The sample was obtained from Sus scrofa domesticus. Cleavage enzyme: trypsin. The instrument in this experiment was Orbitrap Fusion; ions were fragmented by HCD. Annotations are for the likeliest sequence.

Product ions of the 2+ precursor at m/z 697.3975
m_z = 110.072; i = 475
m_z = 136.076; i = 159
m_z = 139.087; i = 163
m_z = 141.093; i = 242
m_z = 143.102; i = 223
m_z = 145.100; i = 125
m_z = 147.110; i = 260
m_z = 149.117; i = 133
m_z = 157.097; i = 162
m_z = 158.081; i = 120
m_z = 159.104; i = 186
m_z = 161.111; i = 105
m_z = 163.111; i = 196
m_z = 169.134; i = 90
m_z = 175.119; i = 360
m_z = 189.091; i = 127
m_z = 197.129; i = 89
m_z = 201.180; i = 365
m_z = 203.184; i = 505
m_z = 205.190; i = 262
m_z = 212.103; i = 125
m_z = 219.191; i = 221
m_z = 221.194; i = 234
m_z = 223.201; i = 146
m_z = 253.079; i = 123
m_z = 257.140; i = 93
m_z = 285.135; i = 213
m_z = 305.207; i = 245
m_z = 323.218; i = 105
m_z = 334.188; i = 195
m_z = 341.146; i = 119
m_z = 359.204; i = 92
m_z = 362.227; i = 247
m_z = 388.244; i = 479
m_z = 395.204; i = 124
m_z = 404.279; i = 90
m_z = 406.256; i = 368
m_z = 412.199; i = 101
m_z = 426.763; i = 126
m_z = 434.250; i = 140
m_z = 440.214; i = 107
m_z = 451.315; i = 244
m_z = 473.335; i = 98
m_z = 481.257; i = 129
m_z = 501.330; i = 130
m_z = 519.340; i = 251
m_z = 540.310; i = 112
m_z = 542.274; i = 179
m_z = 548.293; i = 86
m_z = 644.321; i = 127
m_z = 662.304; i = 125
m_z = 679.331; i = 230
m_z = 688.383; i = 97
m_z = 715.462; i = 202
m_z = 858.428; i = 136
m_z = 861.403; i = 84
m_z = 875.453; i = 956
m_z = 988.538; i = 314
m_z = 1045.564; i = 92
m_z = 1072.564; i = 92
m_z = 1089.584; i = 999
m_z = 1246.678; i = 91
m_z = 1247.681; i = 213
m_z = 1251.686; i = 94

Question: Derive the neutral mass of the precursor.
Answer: 1392.780 Da, calculated as (m/z − 1.00728) × 2.

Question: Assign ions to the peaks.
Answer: 175.119 (y_1 +R), 395.204 (y_3 +YG), 542.274 (y_4 +F), 679.331 (y_5 +H), 875.453 (y_7 +PV), 988.538 (y_8 +L), 406.256 (b_1 +[iTRAQ8plex]-T), 519.340 (b_2 +L), 715.462 (b_4 +PV), 426.763 (b_5²⁺ +H), 662.304 (y_5-NH3), 858.428 (y_7-NH3), 501.330 (b_2-H2O), 688.383 (precursor-H2O²⁺), 334.188 (int. PVH), 481.257 (int. PVHF), 644.321 (int. PVHFY), 110.072 (imm. H), 136.076 (imm. Y)

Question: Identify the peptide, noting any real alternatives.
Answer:
- [iTRAQ8plex]-TLPVHFYGR, high, 99%